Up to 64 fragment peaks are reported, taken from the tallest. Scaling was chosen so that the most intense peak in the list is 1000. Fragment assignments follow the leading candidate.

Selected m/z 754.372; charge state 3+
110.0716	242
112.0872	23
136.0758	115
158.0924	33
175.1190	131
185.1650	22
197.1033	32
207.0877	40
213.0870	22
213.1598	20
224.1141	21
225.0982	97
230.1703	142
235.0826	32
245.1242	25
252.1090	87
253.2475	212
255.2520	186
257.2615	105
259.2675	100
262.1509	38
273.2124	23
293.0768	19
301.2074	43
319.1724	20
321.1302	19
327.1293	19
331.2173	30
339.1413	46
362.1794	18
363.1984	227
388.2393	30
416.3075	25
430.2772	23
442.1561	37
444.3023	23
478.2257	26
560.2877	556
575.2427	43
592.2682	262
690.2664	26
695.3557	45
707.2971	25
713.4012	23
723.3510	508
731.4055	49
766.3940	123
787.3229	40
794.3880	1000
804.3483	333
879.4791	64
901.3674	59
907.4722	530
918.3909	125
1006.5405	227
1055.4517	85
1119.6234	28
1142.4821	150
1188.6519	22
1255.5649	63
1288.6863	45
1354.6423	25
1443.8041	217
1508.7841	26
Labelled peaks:
- y1 +R, 175.1190
- y2 +S, 262.1509
- y3 +T, 363.1984
- y4 +D, 478.2257
- y5 +N, 592.2682
- y6 +D, 707.2971
- y7 +P, 804.3483
- y8 +N, 918.3909
- y9 +H, 1055.4517
- y10 +S, 1142.4821
- y11 +I, 1255.5649
- y12 +V, 1354.6423
- b1 +(tmt)-A, 301.2074
- b2 +S, 388.2393
- b4 +GD, 560.2877
- b5 +Y, 723.3510
- b6 +A, 794.3880
- b7 +I, 907.4722
- b8 +V, 1006.5405
- b9 +I, 1119.6234
- y1-NH3, 158.0924
- y2-NH3, 245.1242
- y5-NH3, 575.2427
- y6-NH3, 690.2664
- y7-NH3, 787.3229
- y8-NH3, 901.3674
- b10-H2O, 1188.6519
- a1, 273.2124
- a5, 695.3557
- a6, 766.3940
- a7, 879.4791
- int. IV-CO, 185.1650
- int. SH-CO, 197.1033
- int. SH-H2O, 207.0877
- int. PD, 213.0870
- int. IV, 213.1598
- int. HN-CO, 224.1141
- int. SH, 225.0982
- int. HN, 252.1090
- int. SHN-H2O, 321.1302
- int. NPD, 327.1293
- int. SHN, 339.1413
- int. PDND, 442.1561
- immonium H, 110.0716
- immonium R-NH3, 112.0872
- immonium Y, 136.0758
- whole tag, 230.1703
Match: (tmt)-ASGDYAIVISHNPDNDTSR (99%)
Share of listed intensity explained: 84%
Protein match: 60S ribosomal protein L8-3 (KIW84_033644, A0A9D4XWB9)
Observed mass: 2260.094 Da

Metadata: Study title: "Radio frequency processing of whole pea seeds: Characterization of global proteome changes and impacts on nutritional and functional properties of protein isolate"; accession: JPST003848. The sample comes from Lathyrus oleraceus subsp. oleraceus. Sample details: material: seed protein isolate. Proteins were subjected to digestion with trypsin. Mass spectrometer: Q Exactive.